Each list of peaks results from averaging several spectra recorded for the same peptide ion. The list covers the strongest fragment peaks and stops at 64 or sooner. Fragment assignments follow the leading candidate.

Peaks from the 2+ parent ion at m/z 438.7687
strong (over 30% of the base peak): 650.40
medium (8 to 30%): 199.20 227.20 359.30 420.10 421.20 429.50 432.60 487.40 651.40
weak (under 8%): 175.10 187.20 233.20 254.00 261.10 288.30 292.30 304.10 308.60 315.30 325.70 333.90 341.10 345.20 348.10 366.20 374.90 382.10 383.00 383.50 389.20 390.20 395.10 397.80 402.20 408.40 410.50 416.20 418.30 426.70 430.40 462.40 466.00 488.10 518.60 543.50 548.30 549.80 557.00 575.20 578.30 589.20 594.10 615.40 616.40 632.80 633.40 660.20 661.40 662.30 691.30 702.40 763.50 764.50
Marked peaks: {"y2 +LR": 288.30, "y3 +A": 359.30, "y4 +Q": 487.40, "y5 +Y": 650.40, "y5++": 325.70, "y6 +L": 763.50, "b2 +IL": 227.20, "b6": 702.40, "y5-NH3": 633.40, "a2": 199.20, "y5 M+1": 651.40, "y6 M+1": 764.50}
Best match: ILYQALR, 99%
Modifications: none | Cleavages seen: 6 of 6 | Stretches of unproven order: none

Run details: Taxonomy: Schizosaccharomyces pombe. Ion dissociation was performed by CID. Low-resolution MS/MS; allow 0.5 m/z on fragment masses.